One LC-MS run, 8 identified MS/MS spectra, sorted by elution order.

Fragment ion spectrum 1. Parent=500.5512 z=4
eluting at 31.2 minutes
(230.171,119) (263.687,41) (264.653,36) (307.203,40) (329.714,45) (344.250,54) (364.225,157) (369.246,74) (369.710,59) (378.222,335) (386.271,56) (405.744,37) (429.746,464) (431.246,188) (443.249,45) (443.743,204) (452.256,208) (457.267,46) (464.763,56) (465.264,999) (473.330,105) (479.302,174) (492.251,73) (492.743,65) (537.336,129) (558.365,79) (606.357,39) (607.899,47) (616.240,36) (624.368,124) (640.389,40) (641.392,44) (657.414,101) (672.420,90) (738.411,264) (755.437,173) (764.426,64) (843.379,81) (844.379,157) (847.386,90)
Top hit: [TMT6plex]-SNPQEVTK[TMT6plex]PSPK[TMT6plex]
Estimated confidence: 90%
Modifications: a TMT 6/10/11-plex tag on the N-terminus, a TMT 6/10/11-plex tag on K8 and a TMT 6/10/11-plex tag on K12
Precursor mass error: +1.9 ppm
Share of listed intensity explained: 15%
Bonds covered: 6 of 11
Peaks accounted for: 473.330 y2+; 657.414 y4+; 558.365 y6++; 607.899 y7++; 672.420 y8++; 431.246 b2+; 640.389 y4-NH3+; 230.171 intact tag

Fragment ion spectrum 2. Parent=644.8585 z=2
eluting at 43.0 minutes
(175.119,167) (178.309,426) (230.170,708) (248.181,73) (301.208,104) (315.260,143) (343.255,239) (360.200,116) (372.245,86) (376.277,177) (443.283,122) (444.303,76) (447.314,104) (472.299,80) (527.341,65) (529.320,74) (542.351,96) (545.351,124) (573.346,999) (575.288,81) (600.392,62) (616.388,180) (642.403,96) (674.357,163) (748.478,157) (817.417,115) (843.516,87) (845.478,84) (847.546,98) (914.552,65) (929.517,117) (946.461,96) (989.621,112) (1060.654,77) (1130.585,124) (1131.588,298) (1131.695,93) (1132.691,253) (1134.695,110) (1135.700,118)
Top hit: [TMT6plex]-LEGLTGEGQR
Estimated confidence: 99%
Modifications: a TMT 6/10/11-plex tag on the N-terminus
Precursor mass error: +3.0 ppm
Share of listed intensity explained: 31%
Bonds covered: 6 of 9
Peaks accounted for: 175.119 y1+; 360.200 y3+; 817.417 y8+; 946.461 y9+; 343.255 b1+; 472.299 b2+; 529.320 b3+; 642.403 b4+; 929.517 b7+; 315.260 a1+; 444.303 a2+; 230.170 intact tag
Probable co-eluting peptide: [TMT6plex]-AAAVSTLAK[TMT6plex] (2+), giving 372.245 b2+; 376.277 y1+; 443.283 b3+; 447.314 y2+; 542.351 b4+; 748.478 y5+; 843.516 b7+; 847.546 y6+; 914.552 b8+; 989.621 y8+

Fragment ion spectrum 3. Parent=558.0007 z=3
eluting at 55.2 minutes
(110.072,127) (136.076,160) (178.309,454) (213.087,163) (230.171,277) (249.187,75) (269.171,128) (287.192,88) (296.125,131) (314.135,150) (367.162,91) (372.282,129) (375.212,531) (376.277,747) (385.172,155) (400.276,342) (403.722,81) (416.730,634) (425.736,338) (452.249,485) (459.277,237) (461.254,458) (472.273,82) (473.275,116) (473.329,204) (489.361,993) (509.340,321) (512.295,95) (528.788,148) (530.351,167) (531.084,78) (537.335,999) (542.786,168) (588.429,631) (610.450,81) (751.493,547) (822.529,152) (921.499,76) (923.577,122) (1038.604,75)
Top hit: [TMT6plex]-GLHPDTAYVIK[TMT6plex]
Estimated confidence: 99%
Modifications: a TMT 6/10/11-plex tag on the N-terminus and a TMT 6/10/11-plex tag on K11
Precursor mass error: +2.5 ppm
Share of listed intensity explained: 83%
Bonds covered: 10 of 10
Peaks accounted for: 376.277 y1+; 489.361 y2+; 588.429 y3+; 751.493 y4+; 822.529 y5+; 923.577 y6+; 1038.604 y7+; 287.192 b1+; 400.276 b2+; 537.335 b3+; 269.171 b3++; 375.212 b5++; 425.736 b6++; 921.499 b7+; 461.254 b7++; 542.786 b8++; 416.730 b6-H2O++; 452.249 b7-H2O++; 372.282 a2+; 509.340 a3+; 213.087 int(PD); 296.125 int(PDT-H2O); 314.135 int(PDT); 385.172 int(PDTA); 110.072 imm. H; 136.076 imm. Y; 230.171 intact tag

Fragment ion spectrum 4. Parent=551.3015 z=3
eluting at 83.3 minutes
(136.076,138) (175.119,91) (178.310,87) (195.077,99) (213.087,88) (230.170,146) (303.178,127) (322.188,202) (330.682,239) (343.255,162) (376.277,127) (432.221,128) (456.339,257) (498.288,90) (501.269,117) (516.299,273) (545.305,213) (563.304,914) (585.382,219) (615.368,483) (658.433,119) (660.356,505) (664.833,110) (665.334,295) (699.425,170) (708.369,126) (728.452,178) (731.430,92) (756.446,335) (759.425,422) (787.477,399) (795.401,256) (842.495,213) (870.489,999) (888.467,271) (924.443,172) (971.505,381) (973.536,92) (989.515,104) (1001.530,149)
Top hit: [TMT6plex]-QASVLESYLEQR
Estimated confidence: 99%
Modifications: a TMT 6/10/11-plex tag on the N-terminus
Precursor mass error: +2.8 ppm
Share of listed intensity explained: 25%
Bonds covered: 9 of 11
Peaks accounted for: 175.119 y1+; 303.178 y2+; 432.221 y3+; 545.305 y4+; 708.369 y5+; 795.401 y6+; 924.443 y7+; 516.299 b3+; 615.368 b4+; 728.452 b5+; 498.288 b3-H2O+; 136.076 imm. Y; 230.170 intact tag

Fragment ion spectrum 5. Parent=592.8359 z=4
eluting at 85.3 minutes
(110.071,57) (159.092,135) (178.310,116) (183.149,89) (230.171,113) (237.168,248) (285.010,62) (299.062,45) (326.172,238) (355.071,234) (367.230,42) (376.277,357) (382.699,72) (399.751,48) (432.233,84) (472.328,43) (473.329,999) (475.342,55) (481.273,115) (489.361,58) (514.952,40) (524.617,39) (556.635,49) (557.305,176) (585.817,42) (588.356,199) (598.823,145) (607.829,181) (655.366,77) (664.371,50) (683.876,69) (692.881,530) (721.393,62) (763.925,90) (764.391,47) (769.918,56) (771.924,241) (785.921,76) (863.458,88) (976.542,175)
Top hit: [TMT6plex]-HNPGEVIHTLGWPLDPK[TMT6plex]
Estimated confidence: 99%
Modifications: a TMT 6/10/11-plex tag on the N-terminus and a TMT 6/10/11-plex tag on K17
Precursor mass error: +1.7 ppm
Share of listed intensity explained: 77%
Bonds covered: 14 of 16
Peaks accounted for: 376.277 y1+; 473.329 y2+; 237.168 y2++; 588.356 y3+; 399.751 y5++; 367.230 b1+; 481.273 b2+; 764.391 b5+; 382.699 b5++; 863.458 b6+; 432.233 b6++; 976.542 b7+; 557.305 b8++; 607.829 b9++; 664.371 b10++; 692.881 b11++; 785.921 b12++; 556.635 b13+++; 598.823 b9-H2O++; 655.366 b10-H2O++; 683.876 b11-H2O++; 326.172 int(PLD); 110.071 imm. H; 159.092 imm. W; 230.171 intact tag

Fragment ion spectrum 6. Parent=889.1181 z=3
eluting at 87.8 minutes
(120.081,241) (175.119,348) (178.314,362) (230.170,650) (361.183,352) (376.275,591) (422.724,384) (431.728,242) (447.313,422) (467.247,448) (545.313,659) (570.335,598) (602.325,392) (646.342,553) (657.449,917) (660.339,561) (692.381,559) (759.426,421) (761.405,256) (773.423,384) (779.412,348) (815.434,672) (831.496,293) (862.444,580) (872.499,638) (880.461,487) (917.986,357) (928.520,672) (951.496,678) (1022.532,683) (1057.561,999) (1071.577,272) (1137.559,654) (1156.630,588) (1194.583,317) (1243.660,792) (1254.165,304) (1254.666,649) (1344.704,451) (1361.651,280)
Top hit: [TMT6plex]-AVMDLLGM[Oxidation]QTC[Carbamidomethyl]EGTETIPLNAR
Estimated confidence: 90%
Modifications: a TMT 6/10/11-plex tag on the N-terminus, oxidation on M8 and carbamidomethylation on C11
Precursor mass error: +7.5 ppm
Share of listed intensity explained: 14%
Bonds covered: 5 of 21
Peaks accounted for: 175.119 y1+; 570.335 y5+; 1071.577 y10+; 646.342 b4+; 759.426 b5+; 230.170 intact tag
Probable co-eluting peptide: [TMT6plex]-SEVFSTAADGQTSVEINVLQGER (3+), giving 361.183 y3+; 545.313 b3+; 602.325 y5+; 692.381 b4+; 779.412 b5+; 815.434 y7+; 880.461 b6+; 928.520 y8+; 951.496 b7+; 1022.532 b8+; 1057.561 y9+; 1137.559 b9+; 1156.630 y10+; 1194.583 b10+; 1243.660 y11+; 1344.704 y12+

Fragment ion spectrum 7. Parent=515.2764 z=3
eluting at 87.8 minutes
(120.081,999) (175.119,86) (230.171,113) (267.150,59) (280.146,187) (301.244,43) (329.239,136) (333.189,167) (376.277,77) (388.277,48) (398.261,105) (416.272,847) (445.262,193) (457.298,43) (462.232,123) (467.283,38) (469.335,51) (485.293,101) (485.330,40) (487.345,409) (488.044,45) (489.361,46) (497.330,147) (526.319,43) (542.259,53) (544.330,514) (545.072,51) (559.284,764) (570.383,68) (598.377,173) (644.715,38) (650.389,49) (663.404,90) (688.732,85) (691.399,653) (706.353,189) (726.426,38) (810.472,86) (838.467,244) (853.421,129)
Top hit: [TMT6plex]-GASVFFFPEGTR
Estimated confidence: 99%
Modifications: a TMT 6/10/11-plex tag on the N-terminus
Precursor mass error: +2.6 ppm
Share of listed intensity explained: 63%
Bonds covered: 8 of 11
Peaks accounted for: 175.119 y1+; 333.189 y3+; 462.232 y4+; 559.284 y5+; 280.146 y5++; 706.353 y6+; 853.421 y7+; 445.262 b3+; 544.330 b4+; 691.399 b5+; 838.467 b6+; 542.259 y5-NH3+; 526.319 b4-H2O+; 663.404 a5+; 810.472 a6+; 120.081 imm. F; 230.171 intact tag

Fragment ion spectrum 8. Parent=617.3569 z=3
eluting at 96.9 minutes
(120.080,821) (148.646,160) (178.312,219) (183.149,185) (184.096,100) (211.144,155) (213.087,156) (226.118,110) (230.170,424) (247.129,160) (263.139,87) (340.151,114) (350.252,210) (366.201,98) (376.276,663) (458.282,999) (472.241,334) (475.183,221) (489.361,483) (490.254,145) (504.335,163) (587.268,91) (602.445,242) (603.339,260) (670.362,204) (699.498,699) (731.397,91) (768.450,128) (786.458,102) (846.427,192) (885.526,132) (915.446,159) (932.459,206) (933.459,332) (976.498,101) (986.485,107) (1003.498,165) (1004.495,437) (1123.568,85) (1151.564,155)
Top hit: [TMT6plex]-MELQDSAFPLLK[TMT6plex]
Estimated confidence: 99%
Modifications: a TMT 6/10/11-plex tag on the N-terminus and a TMT 6/10/11-plex tag on K12
Precursor mass error: +3.4 ppm
Share of listed intensity explained: 63%
Bonds covered: 10 of 11
Peaks accounted for: 376.276 y1+; 489.361 y2+; 602.445 y3+; 699.498 y4+; 350.252 y4++; 490.254 b2+; 603.339 b3+; 731.397 b4+; 846.427 b5+; 933.459 b6+; 1004.495 b7+; 1151.564 b8+; 472.241 b2-H2O+; 915.446 b6-H2O+; 986.485 b7-H2O+; 976.498 a7+; 1123.568 a8+; 183.149 int(PL-CO); 211.144 int(PL); 120.080 imm. F; 230.170 intact tag

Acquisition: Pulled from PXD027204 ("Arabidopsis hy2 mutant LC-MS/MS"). Taxonomy: Arabidopsis thaliana. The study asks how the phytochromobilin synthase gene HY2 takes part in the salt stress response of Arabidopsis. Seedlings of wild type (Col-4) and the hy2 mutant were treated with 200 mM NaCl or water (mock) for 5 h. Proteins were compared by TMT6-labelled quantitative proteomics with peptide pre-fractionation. Sample conditions: strain: Col-4; material: seedlings; genotype: wild type; medium: half-strength Murashige and Skoog, 1% sucrose, agar; fraction: 5. Digestion was done with trypsin. Instrument: Orbitrap Fusion Lumos; fragmentation: HCD.